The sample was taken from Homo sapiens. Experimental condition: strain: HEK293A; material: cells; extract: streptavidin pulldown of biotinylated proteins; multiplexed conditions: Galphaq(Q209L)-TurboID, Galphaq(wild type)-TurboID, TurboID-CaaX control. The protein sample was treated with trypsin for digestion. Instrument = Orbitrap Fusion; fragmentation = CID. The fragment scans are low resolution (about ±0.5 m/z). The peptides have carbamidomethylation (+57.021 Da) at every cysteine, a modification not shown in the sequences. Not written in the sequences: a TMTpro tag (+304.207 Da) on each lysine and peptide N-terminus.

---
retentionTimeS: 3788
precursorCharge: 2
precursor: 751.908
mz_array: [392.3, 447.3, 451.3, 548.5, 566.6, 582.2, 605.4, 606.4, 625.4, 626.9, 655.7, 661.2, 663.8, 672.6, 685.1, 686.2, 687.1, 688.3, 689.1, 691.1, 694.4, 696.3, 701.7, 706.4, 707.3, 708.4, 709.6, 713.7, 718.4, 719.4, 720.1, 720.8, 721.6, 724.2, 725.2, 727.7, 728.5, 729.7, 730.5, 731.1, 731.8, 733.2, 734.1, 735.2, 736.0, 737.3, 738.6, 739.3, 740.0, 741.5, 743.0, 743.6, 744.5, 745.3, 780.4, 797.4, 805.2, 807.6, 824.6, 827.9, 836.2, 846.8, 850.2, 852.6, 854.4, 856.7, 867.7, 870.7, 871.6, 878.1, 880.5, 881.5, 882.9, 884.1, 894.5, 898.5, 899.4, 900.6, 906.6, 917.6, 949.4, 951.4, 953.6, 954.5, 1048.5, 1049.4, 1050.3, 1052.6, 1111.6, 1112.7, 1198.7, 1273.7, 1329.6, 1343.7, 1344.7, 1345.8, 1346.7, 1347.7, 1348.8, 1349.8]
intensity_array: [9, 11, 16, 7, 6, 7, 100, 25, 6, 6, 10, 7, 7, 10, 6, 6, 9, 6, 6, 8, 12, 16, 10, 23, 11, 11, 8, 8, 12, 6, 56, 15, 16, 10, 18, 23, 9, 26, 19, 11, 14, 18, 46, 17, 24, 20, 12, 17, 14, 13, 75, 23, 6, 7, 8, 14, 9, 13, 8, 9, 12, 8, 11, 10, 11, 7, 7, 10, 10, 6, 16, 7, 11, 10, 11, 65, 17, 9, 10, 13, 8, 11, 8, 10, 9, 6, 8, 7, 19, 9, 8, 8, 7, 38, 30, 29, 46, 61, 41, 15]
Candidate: SCGSTTPGK (confidence 0.99)
Theoretical neutral mass: 1501.8056 Da
Explained intensity: 29%
Bond coverage: 7 of 8
Taxon: Homo sapiens
Neutral mass: 1501.801 Da
Peak labels: 605.4 y3, 743.0 parent-H2O^2+, 898.5 b6, 606.4 y3 isotope, 706.4 y4, 1111.6 y8, 899.4 b6 isotope, 696.3 b4, 880.5 b6-H2O, 451.3 y1, 797.4 b5, 807.6 y5, 951.4 y7, 707.3 y4 isotope, 894.5 y6, 1112.7 y8 isotope, 392.3 b1, 1052.6 b8, 881.5 b6-H2O isotope